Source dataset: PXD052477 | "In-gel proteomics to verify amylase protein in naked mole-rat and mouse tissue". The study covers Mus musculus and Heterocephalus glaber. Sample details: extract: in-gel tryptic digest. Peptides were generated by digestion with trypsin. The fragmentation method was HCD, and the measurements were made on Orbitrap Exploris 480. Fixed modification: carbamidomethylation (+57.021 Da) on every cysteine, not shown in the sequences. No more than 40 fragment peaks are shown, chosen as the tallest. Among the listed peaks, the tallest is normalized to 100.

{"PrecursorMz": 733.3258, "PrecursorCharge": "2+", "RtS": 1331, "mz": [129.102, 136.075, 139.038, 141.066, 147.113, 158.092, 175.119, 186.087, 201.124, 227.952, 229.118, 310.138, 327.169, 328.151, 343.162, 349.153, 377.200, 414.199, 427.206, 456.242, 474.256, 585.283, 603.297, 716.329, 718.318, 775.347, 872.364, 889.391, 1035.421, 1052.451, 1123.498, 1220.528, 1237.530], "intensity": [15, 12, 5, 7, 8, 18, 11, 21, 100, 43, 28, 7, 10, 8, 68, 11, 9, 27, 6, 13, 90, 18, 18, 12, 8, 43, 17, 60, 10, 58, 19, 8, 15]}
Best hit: DINAYNGDEPTEK
How sure: high
Modified residues: none | Chemical formula: C61H92N16O26 | Calculated mass: 1464.6369 Da | Mass error: +0.1 ppm | Backbone bonds with an ion: 10 of 12 | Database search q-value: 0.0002 | Order taken from the database: D1-I2, T11-E12
Assigned peaks:
- 129.102: y1-H2O+
- 136.075: imm. Y
- 147.113: y1+
- 158.092: internal NA-CO
- 186.087: internal NA
- 201.124: a2+
- 229.118: b2+
- 310.138: internal EPT-H2O
- 328.151: internal EPT
- 343.162: b3+
- 349.153: internal NAY
- 377.200: y3+
- 414.199: b4+
- 456.242: y4-H2O+
- 474.256: y4+
- 585.283: y5-H2O+
- 603.297: y5+
- 718.318: y6+
- 775.347: y7+
- 872.364: y8-NH3+
- 889.391: y8+
- 1035.421: y9-NH3+
- 1052.451: y9+
- 1123.498: y10+
- 1237.530: y11+